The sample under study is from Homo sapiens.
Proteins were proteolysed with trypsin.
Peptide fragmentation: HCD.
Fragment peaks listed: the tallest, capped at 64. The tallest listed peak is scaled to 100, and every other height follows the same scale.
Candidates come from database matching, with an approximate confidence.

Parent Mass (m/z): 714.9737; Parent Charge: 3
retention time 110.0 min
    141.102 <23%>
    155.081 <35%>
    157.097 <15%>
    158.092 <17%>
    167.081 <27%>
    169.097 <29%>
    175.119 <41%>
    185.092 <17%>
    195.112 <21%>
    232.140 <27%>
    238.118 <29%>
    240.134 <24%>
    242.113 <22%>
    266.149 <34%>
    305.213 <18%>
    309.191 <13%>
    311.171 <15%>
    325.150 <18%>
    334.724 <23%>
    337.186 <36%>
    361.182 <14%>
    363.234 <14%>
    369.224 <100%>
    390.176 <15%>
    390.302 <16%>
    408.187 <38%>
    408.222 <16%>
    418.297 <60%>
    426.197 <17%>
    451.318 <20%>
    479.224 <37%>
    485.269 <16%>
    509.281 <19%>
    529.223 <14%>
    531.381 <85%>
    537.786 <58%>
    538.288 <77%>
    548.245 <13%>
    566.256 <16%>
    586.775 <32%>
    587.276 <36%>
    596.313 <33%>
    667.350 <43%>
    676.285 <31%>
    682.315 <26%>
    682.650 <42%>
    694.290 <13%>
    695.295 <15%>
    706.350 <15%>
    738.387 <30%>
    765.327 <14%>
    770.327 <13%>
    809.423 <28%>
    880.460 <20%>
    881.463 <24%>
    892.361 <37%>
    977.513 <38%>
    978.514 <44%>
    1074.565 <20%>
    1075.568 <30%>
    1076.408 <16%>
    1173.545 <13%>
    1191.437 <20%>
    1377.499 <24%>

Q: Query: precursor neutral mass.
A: 2141.899 Da, from (m/z − 1.00728) × 3.

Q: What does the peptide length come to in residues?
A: 16 residues.

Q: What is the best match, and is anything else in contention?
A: (tmtpro)-LIHGEDS(ph)DSEGEEEGR
Confidence: secure, 98%
Other candidates: none found

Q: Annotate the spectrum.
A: y1+ 175.119 | y2+ 232.140 | y3+ 361.182 | y6+ 676.285 | y8+ 892.361 | b1+ 418.297 | b2+ 531.381 | b3++ 334.724 | b4++ 363.234 | b6++ 485.269 | y1-NH3+ 158.092 | y10-H3PO4+ 1076.408 | y11-H3PO4+ 1191.437 | y13-H3PO4+ 1377.499 | a1+ 390.302 | p-H3PO4+++ 682.315 | cleaved tag 305.213 | p-H3PO4+++ M+1 682.650

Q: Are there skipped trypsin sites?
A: No, none.

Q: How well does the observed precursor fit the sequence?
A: The deviation from the calculated m/z of 714.9764 is -3.8 ppm.

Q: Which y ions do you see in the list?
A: y1, y2, y3, y6 and y8.

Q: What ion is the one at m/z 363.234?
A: For m/z 363.234, the assignment is b4++: the first 4 residues (LIHG), charge 2+.